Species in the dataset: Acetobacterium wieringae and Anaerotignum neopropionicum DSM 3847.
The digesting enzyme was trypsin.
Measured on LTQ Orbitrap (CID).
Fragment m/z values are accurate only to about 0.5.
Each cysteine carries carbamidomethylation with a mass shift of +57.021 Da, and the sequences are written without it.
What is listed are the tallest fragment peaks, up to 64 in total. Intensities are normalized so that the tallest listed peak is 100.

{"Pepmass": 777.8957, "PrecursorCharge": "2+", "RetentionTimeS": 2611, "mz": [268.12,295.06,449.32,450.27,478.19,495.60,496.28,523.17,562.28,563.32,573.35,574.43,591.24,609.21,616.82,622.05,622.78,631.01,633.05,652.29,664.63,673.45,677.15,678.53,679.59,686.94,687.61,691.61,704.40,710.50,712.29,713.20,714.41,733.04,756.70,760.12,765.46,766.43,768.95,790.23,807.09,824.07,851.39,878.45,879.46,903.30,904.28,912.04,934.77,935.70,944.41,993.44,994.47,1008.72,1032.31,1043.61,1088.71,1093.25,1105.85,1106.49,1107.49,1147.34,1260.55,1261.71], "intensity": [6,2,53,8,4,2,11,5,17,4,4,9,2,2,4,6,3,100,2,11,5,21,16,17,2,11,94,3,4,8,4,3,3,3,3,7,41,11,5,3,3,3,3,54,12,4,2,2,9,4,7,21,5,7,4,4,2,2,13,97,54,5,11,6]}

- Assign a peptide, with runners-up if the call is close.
  GHNDVEIIDLPGIY
Assignment confidence: firm

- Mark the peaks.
  b12++: 631.01
b10+: 1106.49
b13++: 687.61
b10+ isotope: 1107.49
b8+: 878.45
y4+: 449.32
b7+: 765.46
b9+: 993.44
y5+: 562.28
y6+: 677.15
b8+ isotope: 879.46
b7+ isotope: 766.43
b12+: 1260.55
b6+: 652.29
y4+ isotope: 450.27
b12+ isotope: 1261.71
precursor-H2O++: 768.95
b9+ isotope: 994.47
b5+: 523.17
y5+ isotope: 563.32
y2+: 295.06

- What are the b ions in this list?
  b5, b6, b7, b8, b9, b10, b12 and b13.